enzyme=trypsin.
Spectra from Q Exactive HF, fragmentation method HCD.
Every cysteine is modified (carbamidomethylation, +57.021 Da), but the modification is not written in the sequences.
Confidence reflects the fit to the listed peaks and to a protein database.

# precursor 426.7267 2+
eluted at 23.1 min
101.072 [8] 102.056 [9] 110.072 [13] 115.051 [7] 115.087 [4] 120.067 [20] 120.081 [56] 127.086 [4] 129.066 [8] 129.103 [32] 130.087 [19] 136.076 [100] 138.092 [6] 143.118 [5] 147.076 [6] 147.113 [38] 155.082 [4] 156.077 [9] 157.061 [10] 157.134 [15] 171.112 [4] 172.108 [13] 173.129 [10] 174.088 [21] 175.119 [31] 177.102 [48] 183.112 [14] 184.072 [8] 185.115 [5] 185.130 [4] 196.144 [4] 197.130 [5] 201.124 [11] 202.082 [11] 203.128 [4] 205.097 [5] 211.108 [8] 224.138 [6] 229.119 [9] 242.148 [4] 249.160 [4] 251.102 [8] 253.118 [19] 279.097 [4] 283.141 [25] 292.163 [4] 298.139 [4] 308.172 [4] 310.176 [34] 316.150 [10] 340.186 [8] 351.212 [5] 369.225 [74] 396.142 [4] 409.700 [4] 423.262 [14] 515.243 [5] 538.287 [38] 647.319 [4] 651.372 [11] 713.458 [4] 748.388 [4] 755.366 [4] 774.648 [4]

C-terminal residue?
The residue is lysine (K).

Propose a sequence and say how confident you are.
1. NSIDLYK 0.99

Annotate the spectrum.
Imm-Y = 136.076 | y1 = 147.113 | y4 = 538.287 | y2 = 310.176 | y1-H2O = 129.103 | a2 = 174.088 | y1-NH3 = 130.087 | y3 = 423.262 | b2 = 202.082 | y5 = 651.372 | SID internal = 316.150 | b2-H2O = 184.072 | b3-NH3 = 298.139